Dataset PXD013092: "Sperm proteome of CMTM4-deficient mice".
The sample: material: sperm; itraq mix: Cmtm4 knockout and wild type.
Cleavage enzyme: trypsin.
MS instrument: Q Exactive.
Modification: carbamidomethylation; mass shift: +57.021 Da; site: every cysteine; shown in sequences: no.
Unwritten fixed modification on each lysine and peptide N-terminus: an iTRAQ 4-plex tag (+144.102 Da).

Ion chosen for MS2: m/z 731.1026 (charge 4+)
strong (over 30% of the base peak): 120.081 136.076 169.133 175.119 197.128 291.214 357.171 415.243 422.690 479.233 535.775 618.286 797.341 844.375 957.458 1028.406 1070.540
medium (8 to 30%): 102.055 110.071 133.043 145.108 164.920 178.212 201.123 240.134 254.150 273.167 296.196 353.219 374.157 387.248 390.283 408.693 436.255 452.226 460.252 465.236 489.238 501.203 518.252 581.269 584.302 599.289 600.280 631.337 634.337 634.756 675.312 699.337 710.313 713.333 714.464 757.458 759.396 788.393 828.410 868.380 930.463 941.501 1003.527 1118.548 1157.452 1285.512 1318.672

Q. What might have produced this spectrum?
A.
- TSHENMLIPVVGTLQECASEENYR | 0.99

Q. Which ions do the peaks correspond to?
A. 102.055 [immonium E], 110.071 [immonium H], 133.043 [immonium C(cam)], 136.076 [immonium Y], 145.108 [tag ion], 169.133 [internal PV-CO], 175.119 [y1], 197.128 [internal PV], 296.196 [internal PVV], 353.219 [internal PVVG], 357.171 [b5(2+)], 422.690 [b6(2+)], 452.226 [y3], 479.233 [b7(2+)], 535.775 [b8(2+)], 581.269 [y4], 584.302 [b9(2+)], 599.289 [b4], 710.313 [y5], 713.333 [b5], 797.341 [y6], 844.375 [b6], 868.380 [y7], 957.458 [b7], 1028.406 [y8], 1070.540 [b8], 1157.452 [y9], 1285.512 [y10]

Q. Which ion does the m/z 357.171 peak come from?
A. What appears at m/z 357.171 is b5(2+), namely the first 5 residues (TSHEN), charge 2+.

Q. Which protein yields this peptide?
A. Outer dynein arm-docking complex subunit 2 (Odad2, B2RY50), residues 636 to 659.

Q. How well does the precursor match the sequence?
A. The m/z calculates to 731.1027, so the error is -0.1 ppm.

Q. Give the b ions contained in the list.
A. b4, b5, b6, b7, b8 and b9.